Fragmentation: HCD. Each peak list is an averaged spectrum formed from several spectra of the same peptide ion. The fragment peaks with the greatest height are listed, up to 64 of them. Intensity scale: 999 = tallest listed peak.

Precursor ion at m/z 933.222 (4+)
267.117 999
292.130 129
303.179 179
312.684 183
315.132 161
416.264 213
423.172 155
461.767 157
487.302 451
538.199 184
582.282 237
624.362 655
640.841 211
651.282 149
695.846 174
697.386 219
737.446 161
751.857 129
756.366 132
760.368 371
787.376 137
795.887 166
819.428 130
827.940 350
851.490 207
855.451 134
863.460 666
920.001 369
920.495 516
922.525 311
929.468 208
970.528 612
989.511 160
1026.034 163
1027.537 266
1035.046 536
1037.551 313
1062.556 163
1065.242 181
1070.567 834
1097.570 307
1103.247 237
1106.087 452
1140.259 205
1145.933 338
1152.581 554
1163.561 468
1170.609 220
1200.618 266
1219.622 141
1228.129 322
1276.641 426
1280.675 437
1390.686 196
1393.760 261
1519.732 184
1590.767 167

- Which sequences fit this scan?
  MYQDLIRNELNEAAETLANFLKDDANIHAIQR
Assignment confidence: 0.99

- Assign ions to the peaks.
  267.117,a2
292.130,internal YQ
303.179,y2
312.684,y5^2
315.132,internal NEA
416.264,y3
423.172,b3
461.767,y8^2
487.302,y4
538.199,b4
582.282,b9^2
624.362,y5
640.841,y11^2
651.282,b5
695.846,b11^2
697.386,y12^2
737.446,y6
751.857,b12-NH3^2
760.368,b12^2
787.376,b13-NH3^2
795.887,b13^2
819.428,y14-NH3^2
827.940,y14^2
851.490,y7
863.460,y15^2
920.001,y16^2
920.495,y16^2 isotope
922.525,y8
970.528,y17^2
989.511,y26^3
1026.034,y18-H2O^2
1035.046,y18^2
1037.551,y9
1070.567,y19^2
1097.570,y20-NH3^2
1103.247,y29^3
1106.087,y20^2
1145.933,y30^3
1152.581,y10
1163.561,b9
1170.609,y21^2
1276.641,b10
1280.675,y11
1390.686,b11
1393.760,y12
1519.732,b12
1590.767,b13

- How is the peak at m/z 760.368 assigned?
  That's b12^2 at m/z 760.368, in other words the first 12 residues (MYQDLIRNELNE), charge 2+.

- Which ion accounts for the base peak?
  m/z 267.117 is labelled a2, which refers to the first 2 residues (MY), charge 1+, minus CO.

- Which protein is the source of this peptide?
  Phosphoheptose isomerase (gmhA, P63224), residues 1 to 32.

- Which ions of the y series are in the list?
  y2, y3, y4, y5, y6, y7, y8, y9, y10, y11, y12, y14, y15, y16, y17, y18, y19, y20, y21, y26, y29 and y30.